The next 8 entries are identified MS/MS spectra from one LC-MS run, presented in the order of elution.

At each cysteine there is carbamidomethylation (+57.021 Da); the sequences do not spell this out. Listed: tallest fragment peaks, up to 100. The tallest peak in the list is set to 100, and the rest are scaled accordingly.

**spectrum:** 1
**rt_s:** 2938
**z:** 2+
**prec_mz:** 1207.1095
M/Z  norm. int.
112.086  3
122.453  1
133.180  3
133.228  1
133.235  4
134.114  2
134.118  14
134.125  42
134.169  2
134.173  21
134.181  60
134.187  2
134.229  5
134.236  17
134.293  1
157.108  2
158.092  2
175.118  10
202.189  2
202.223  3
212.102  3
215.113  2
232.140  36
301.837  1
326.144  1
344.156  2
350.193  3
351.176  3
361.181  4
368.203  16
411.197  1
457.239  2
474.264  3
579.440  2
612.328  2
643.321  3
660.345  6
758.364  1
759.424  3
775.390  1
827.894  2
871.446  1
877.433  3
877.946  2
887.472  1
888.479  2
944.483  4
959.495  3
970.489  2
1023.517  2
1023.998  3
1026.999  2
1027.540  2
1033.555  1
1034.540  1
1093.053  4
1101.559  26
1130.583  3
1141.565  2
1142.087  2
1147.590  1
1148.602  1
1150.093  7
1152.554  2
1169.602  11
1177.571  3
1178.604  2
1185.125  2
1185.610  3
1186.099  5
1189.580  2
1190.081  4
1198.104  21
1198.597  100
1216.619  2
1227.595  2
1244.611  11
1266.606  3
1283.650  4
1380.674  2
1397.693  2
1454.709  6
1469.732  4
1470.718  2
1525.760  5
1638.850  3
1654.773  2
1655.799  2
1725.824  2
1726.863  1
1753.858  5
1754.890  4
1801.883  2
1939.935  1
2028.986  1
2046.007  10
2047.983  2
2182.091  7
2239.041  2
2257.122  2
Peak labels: [(175.118, "y1 +R"), (232.140, "y2 +G"), (361.181, "y3 +E"), (474.264, "y4 +I"), (660.345, "y5 +W"), (759.424, "y6 +V"), (887.472, "y7 +Q"), (944.483, "y8 +G"), (1169.602, "y10 +PQ"), (1283.650, "y11 +N"), (1397.693, "y12 +N"), (1454.709, "y13 +G"), (1525.760, "y14 +A"), (1638.850, "y15 +L"), (1801.883, "y16 +Y"), (2046.007, "y18 +PF"), (1023.517, "y18 2+"), (1101.559, "y19 2+ +R"), (1150.093, "y20 2+ +P"), (212.102, "b2 +NP"), (368.203, "b3 +R"), (612.328, "b5 +PF"), (775.390, "b6 +Y"), (888.479, "b7 +L"), (959.495, "b8 +A"), (1130.583, "b10 +GN"), (1244.611, "b11 +N"), (1469.732, "b13 +PQ"), (827.894, "b15 2+ +GQ"), (1753.858, "b16 +V"), (877.433, "b16 2+"), (1939.935, "b17 +W"), (970.489, "b17 2+"), (2182.091, "b19 +IE"), (157.108, "y1-H2O"), (158.092, "y1-NH3"), (215.113, "y2-NH3"), (344.156, "y3-NH3"), (457.239, "y4-NH3"), (643.321, "y5-NH3"), (1266.606, "y11-NH3"), (1380.674, "y12-NH3"), (2028.986, "y18-NH3"), (1093.053, "y19-NH3 2+"), (1141.565, "y20-NH3 2+"), (350.193, "b3-H2O"), (351.176, "b3-NH3"), (758.364, "b6-NH3"), (871.446, "b7-NH3"), (1227.595, "b11-NH3"), (1216.619, "a11"), (1198.104, "precursor-H2O 2+"), (1198.597, "precursor-NH3 2+"), (326.144, "internal-NNP"), (411.197, "internal-PQGQ"), (112.086, "Imm-R-NH3")]
Candidates, best first:
1) NPRPFYLAGNNPQGQVWIEGR | very strong
PTMs: none
Calculated monoisotopic mass: 2412.2087 Da

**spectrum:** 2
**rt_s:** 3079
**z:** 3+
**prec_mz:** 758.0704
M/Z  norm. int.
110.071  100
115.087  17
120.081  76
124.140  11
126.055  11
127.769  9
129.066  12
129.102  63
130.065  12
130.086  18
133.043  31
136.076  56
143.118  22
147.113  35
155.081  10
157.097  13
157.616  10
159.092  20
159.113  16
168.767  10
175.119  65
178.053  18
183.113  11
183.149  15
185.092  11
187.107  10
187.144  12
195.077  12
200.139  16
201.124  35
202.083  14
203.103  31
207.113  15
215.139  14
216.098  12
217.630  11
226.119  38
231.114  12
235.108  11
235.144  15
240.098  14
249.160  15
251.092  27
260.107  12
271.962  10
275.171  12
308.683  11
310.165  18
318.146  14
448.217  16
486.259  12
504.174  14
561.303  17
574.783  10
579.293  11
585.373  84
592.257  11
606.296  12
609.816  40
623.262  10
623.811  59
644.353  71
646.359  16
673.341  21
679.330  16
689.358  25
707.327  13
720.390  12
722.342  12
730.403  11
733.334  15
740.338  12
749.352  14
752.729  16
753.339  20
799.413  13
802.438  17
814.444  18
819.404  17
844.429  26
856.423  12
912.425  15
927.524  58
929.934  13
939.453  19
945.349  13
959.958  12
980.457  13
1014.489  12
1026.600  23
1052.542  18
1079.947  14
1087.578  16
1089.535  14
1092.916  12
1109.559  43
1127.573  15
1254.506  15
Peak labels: [(175.119, "y1 +R"), (585.373, "y5"), (814.444, "y7 +ND"), (927.524, "y8 +L"), (1026.600, "y9 +V"), (939.453, "b8"), (1052.542, "b9 +L"), (1109.559, "b10 +G"), (623.811, "b11 2+ +H"), (673.341, "b12 2+ +V"), (844.429, "b15 2+ +LND"), (201.124, "a2"), (110.071, "Imm-H")]
Candidates, best first:
1) DLVDRNPELGHVLNDPSILR | strong
PTMs: none
Calculated monoisotopic mass: 2271.1971 Da

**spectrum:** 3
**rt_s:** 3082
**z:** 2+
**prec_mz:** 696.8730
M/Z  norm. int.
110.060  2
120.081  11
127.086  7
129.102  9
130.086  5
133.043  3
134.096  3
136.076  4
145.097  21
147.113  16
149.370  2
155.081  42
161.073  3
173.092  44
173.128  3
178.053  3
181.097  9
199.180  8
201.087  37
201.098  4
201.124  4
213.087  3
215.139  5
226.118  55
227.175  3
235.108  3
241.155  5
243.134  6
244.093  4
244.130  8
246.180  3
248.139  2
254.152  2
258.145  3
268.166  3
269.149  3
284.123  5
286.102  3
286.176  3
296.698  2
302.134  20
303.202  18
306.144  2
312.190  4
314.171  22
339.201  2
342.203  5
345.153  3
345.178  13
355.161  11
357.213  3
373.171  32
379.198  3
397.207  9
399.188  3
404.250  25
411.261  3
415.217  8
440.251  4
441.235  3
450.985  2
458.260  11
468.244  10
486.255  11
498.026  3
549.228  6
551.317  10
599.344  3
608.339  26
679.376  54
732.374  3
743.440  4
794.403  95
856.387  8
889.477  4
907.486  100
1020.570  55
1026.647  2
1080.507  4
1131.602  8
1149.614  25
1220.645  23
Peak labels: [(147.113, "y1 +K"), (246.180, "y2 +V"), (303.202, "y3 +G"), (404.250, "y4 +T"), (551.317, "y5 +F"), (608.339, "y6 +G"), (679.376, "y7 +A"), (794.403, "y8 +D"), (907.486, "y9 +L"), (1020.570, "y10 +L"), (1149.614, "y11 +E"), (1220.645, "y12 +A"), (173.092, "b2 +AT"), (244.130, "b3 +A"), (373.171, "b4 +E"), (486.255, "b5 +L"), (599.344, "b6 +L"), (129.102, "y1-H2O"), (130.086, "y1-NH3"), (286.176, "y3-NH3"), (889.477, "y9-H2O"), (1131.602, "y11-H2O"), (155.081, "b2-H2O"), (226.118, "b3-H2O"), (355.161, "b4-H2O"), (468.244, "b5-H2O"), (145.097, "a2"), (345.178, "a4"), (458.260, "a5"), (199.180, "internal-LL-CO"), (201.087, "internal-AE"), (215.139, "internal-EL-CO"), (227.175, "internal-LL"), (243.134, "internal-EL"), (244.093, "internal-DAG"), (258.145, "internal-TGV"), (284.123, "internal-TAE-H2O"), (302.134, "internal-TAE"), (306.144, "internal-GFT"), (314.171, "internal-AEL"), (342.203, "internal-LLD"), (415.217, "internal-TAEL"), (120.081, "Imm-F")]
Candidates, best first:
1) ATAELLDAGFTGVK | very strong
PTMs: none
Calculated monoisotopic mass: 1391.7296 Da

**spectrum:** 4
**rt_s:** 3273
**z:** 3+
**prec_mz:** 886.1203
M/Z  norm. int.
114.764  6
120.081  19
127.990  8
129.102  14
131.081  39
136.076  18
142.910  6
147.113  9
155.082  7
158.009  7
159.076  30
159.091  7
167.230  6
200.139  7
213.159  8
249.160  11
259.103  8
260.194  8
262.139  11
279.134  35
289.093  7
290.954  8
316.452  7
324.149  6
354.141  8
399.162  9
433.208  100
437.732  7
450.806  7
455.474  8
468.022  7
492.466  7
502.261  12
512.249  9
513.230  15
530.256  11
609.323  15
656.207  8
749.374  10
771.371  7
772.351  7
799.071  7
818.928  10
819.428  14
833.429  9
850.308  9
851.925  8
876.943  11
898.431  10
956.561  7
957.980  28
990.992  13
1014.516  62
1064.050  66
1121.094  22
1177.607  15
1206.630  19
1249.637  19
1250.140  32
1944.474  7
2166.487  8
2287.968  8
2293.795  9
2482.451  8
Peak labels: [(147.113, "y1 +K"), (262.139, "y2 +D"), (609.323, "y5 +SFI"), (818.928, "y14 2+"), (957.980, "y16 2+ +YD"), (1014.516, "y17 2+ +L"), (1064.050, "y18 2+ +V"), (1177.607, "y20 2+ +NI"), (1249.637, "y22 2+ +SG"), (833.429, "y22 3+"), (159.076, "b2 +SA"), (530.256, "b6"), (129.102, "y1-H2O"), (399.162, "b5-H2O"), (512.249, "b6-H2O"), (513.230, "b6-NH3"), (131.081, "a2"), (502.261, "a6"), (213.159, "internal-IV"), (259.103, "internal-SGN"), (120.081, "Imm-F"), (136.076, "Imm-Y"), (819.428, "y14 2+ isotope"), (1250.140, "y22 2+ isotope")]
Candidates, best first:
1) SASGNIVLYDGDRTKEDIISFIDK | strong
PTMs: none
Calculated monoisotopic mass: 2655.3392 Da

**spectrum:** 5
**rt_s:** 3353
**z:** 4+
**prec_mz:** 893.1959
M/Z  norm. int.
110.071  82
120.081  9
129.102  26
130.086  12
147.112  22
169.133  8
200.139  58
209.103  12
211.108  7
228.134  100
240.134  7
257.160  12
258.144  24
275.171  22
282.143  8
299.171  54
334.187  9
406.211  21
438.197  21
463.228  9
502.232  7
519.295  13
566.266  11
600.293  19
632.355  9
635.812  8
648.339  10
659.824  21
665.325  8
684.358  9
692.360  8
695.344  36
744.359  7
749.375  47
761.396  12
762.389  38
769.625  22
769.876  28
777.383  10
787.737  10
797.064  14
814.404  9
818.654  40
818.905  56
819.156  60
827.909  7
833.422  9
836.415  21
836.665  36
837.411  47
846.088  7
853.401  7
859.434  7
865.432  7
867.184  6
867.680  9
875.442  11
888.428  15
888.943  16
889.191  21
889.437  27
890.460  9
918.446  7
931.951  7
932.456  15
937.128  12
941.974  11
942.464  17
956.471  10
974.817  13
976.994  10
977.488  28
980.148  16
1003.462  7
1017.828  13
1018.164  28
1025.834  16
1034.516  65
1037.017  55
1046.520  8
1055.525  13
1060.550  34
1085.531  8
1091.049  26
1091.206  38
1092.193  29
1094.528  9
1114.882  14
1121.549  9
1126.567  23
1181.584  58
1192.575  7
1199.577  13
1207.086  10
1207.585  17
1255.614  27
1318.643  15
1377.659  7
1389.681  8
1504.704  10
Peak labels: [(147.112, "y1 +K"), (275.171, "y2 +Q"), (406.211, "y3 +M"), (519.295, "y4 +L"), (648.339, "y5 +E"), (777.383, "y6 +E"), (890.460, "y7 +L"), (977.488, "y8 +S"), (1034.516, "y9 +G"), (1181.584, "y10 +F"), (1318.643, "y11 +H"), (659.824, "y11 2+"), (1389.681, "y12 +A"), (695.344, "y12 2+"), (1504.704, "y13 +D"), (888.428, "y16 2+ +SAI"), (931.951, "y17 2+ +S"), (1037.017, "y19 2+ +PL"), (1094.528, "y20 2+ +D"), (1207.086, "y22 2+ +PQ"), (1255.614, "y23 2+ +P"), (837.411, "y23 3+"), (937.128, "y27 3+"), (980.148, "y28 3+ +E"), (1025.834, "y29 3+ +H"), (1091.206, "y31 3+ +PV"), (818.654, "y31 4+"), (1114.882, "y32 3+ +A"), (836.415, "y32 4+"), (228.134, "b2 +NL"), (299.171, "b3 +A"), (632.355, "b6 +PVH"), (761.396, "b7 +E"), (875.442, "b9 +GG"), (932.456, "b10 +G"), (1060.550, "b11 +K"), (749.375, "b15 2+"), (976.994, "b20 2+"), (1091.049, "b22 2+ +ID"), (1126.567, "b23 2+ +A"), (797.064, "b24 3+ +H"), (846.088, "b25 3+ +F"), (974.817, "b29 3+"), (1017.828, "b30 3+ +E"), (1055.525, "b31 3+ +L"), (129.102, "y1-H2O"), (130.086, "y1-NH3"), (257.160, "y2-H2O"), (258.144, "y2-NH3"), (1085.531, "y20-H2O 2+"), (211.108, "b2-NH3"), (282.143, "b3-NH3"), (744.359, "b7-NH3"), (889.437, "b18-NH3 2+"), (200.139, "a2"), (888.943, "precursor-NH3 4+"), (209.103, "internal-AH"), (334.187, "internal-PVH"), (438.197, "internal-PPQD"), (463.228, "internal-PVHE"), (502.232, "internal-ELMQ"), (110.071, "Imm-H"), (120.081, "Imm-F"), (818.905, "y31 4+ isotope"), (819.156, "y31 4+ 2nd isotope"), (836.665, "y32 4+ isotope"), (889.191, "precursor-NH3 4+ isotope"), (1018.164, "b30 3+ isotope"), (1207.585, "y22 2+ isotope")]
Candidates, best first:
1) NLAPVHEGGGKPPQDPLSSAIDAHFGSLEELMQK | very strong
PTMs: none
Calculated monoisotopic mass: 3568.7620 Da

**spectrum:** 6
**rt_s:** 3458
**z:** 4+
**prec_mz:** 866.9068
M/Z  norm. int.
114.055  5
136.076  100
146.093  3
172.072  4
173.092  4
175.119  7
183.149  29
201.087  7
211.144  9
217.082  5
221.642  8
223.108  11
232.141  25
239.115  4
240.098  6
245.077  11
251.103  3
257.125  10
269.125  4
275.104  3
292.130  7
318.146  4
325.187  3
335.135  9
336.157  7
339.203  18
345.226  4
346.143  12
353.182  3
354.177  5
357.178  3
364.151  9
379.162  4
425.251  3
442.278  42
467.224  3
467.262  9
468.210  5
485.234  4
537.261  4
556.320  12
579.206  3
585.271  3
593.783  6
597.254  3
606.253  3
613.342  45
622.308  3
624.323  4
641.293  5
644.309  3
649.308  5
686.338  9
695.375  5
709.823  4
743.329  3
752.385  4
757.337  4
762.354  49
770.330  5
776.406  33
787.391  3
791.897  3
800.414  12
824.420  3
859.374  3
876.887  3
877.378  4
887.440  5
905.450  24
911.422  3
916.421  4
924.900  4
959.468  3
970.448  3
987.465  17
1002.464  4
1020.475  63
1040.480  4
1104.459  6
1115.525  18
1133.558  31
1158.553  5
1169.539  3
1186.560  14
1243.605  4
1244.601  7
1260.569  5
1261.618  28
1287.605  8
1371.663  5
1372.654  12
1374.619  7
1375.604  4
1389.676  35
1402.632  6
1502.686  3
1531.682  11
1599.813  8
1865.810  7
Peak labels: [(175.119, "y1 +R"), (232.141, "y2 +G"), (345.226, "y3 +I"), (442.278, "y4 +P"), (221.642, "y4 2+"), (556.320, "y5 +N"), (613.342, "y6 +G"), (776.406, "y7 +Y"), (905.450, "y8 +E"), (1020.475, "y9 +D"), (1133.558, "y10 +L"), (1261.618, "y11 +Q"), (1389.676, "y12 +Q"), (1599.813, "y14 +PI"), (800.414, "y14 2+"), (114.055, "b1 +[+42.0106]-A"), (201.087, "b2 +S"), (364.151, "b3 +Y"), (606.253, "b5 +QN"), (762.354, "b6 +R"), (916.421, "b8 +PG"), (987.465, "b9 +A"), (1115.525, "b10 +Q"), (1186.560, "b11 +A"), (593.783, "b11 2+"), (1287.605, "b12 +T"), (644.309, "b12 2+"), (1402.632, "b13 +D"), (1531.682, "b14 +E"), (1865.810, "b17 +YGN"), (425.251, "y4-NH3"), (887.440, "y8-H2O"), (1002.464, "y9-H2O"), (1243.605, "y11-H2O"), (1244.601, "y11-NH3"), (622.308, "y11-H2O 2+"), (1371.663, "y12-H2O"), (1372.654, "y12-NH3"), (686.338, "y12-H2O 2+"), (791.897, "y14-NH3 2+"), (346.143, "b3-H2O"), (485.234, "b9-H2O 2+"), (1169.539, "b11-NH3"), (585.271, "b11-NH3 2+"), (757.337, "b14-H2O 2+"), (924.900, "b17-NH3 2+"), (173.092, "a2"), (336.157, "a3"), (959.468, "a9"), (172.072, "internal-GN"), (183.149, "internal-PI-CO"), (211.144, "internal-PI"), (217.082, "internal-TD"), (223.108, "internal-SY-CO"), (245.077, "internal-DE"), (251.103, "internal-SY"), (257.125, "internal-QQ"), (269.125, "internal-GNP"), (292.130, "internal-YQ"), (325.187, "internal-NPI"), (335.135, "internal-YGN"), (339.203, "internal-PIQ"), (354.177, "internal-PGAQ"), (357.178, "internal-QLD"), (379.162, "internal-SYQ"), (467.262, "internal-PIQQ"), (695.375, "internal-PIQQLD"), (136.076, "Imm-Y")]
Candidates, best first:
1) [+42.0106]-ASYQNRPGAQATDEYGNPIQQLDEYGNPIGR | very strong
PTMs: acetylation on the N-terminus
Calculated monoisotopic mass: 3463.6029 Da

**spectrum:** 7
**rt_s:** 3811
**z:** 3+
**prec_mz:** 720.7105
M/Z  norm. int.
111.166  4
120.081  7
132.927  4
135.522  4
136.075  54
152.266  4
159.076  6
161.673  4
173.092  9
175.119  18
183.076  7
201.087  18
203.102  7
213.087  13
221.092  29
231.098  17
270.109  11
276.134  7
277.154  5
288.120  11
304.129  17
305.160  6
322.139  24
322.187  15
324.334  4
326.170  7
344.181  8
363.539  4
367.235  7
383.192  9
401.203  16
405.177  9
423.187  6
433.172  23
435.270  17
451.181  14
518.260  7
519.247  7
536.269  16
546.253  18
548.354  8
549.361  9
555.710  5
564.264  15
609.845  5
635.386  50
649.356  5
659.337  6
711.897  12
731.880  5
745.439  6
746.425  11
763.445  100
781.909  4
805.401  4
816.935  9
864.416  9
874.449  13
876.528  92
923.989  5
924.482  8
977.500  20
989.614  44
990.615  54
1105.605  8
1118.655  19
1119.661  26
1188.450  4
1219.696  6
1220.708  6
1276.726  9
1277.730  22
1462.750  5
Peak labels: [(175.119, "y1 +R"), (864.416, "y8"), (977.500, "y9 +L"), (1105.605, "y10 +K"), (609.845, "y11 2+ +L"), (1462.750, "y13 +ED"), (731.880, "y13 2+"), (816.935, "y15 2+ +AV"), (874.449, "y16 2+ +D"), (923.989, "y17 2+ +V"), (201.087, "b2 +EA"), (183.076, "b2-H2O"), (173.092, "a2")]
Candidates, best first:
1) EALVDAVEDLKLDSIVMGSR | strong
PTMs: none
Calculated monoisotopic mass: 2159.1144 Da
Likely interfering peptide: YGTELIQSLIFR (2+, m/z 720.40): b2 221.092, b3 322.139, y2 322.187, y3 435.270, b4 451.181, y4 548.354, b5 564.264, y5 635.386, y6 763.445, y7 876.528, y8 989.614, y9 1118.655, y10 1219.696, y11 1276.726

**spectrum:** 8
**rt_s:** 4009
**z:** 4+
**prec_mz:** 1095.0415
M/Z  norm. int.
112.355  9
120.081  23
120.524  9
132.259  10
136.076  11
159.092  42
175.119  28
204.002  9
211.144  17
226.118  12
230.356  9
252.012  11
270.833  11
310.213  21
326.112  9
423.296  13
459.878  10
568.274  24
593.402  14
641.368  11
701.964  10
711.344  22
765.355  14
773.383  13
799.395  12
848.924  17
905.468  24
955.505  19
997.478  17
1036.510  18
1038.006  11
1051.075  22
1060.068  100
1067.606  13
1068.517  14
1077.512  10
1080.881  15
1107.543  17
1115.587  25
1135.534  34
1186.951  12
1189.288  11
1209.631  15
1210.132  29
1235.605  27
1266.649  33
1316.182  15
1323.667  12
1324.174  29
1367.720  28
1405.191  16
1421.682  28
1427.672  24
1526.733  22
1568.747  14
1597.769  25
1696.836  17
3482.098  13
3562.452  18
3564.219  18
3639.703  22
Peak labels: [(175.119, "y1 +R"), (773.383, "y6"), (997.478, "y8 +SH"), (1068.517, "y9 +A"), (1427.672, "y12 +MDL"), (1526.733, "y13 +V"), (1597.769, "y14 +A"), (799.395, "y14 2+"), (1696.836, "y15 +V"), (848.924, "y15 2+"), (905.468, "y16 2+ +I"), (1060.068, "y19 2+ +PLV"), (1209.631, "y22 2+ +GNQ"), (1266.649, "y23 2+ +N"), (1323.667, "y24 2+ +N"), (1405.191, "y25 2+ +Y"), (1036.510, "b11"), (1107.543, "b12 +A"), (1235.605, "b13 +Q"), (1421.682, "b14 +W"), (711.344, "b14 2+"), (1568.747, "b15 +F"), (1051.075, "y19-H2O 2+"), (1115.587, "y20-NH3 2+"), (765.355, "b8-H2O"), (211.144, "internal-PL"), (226.118, "internal-QP"), (310.213, "internal-PLV"), (423.296, "internal-PLVI"), (593.402, "internal-PLVIVA"), (120.081, "Imm-F"), (136.076, "Imm-Y"), (159.092, "Imm-W"), (1210.132, "y22 2+ isotope"), (1324.174, "y24 2+ isotope")]
Candidates, best first:
1) SGDTIATHPGVAQWFYNNGNQPLVIVAVMDLASHQNQLDR | strong
PTMs: none
Calculated monoisotopic mass: 4376.1397 Da

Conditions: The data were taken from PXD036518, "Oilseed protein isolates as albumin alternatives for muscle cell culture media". Enzymatic digestion was performed using trypsin. The fragmentation method was HCD, and the measurements were made on Orbitrap Exploris 480.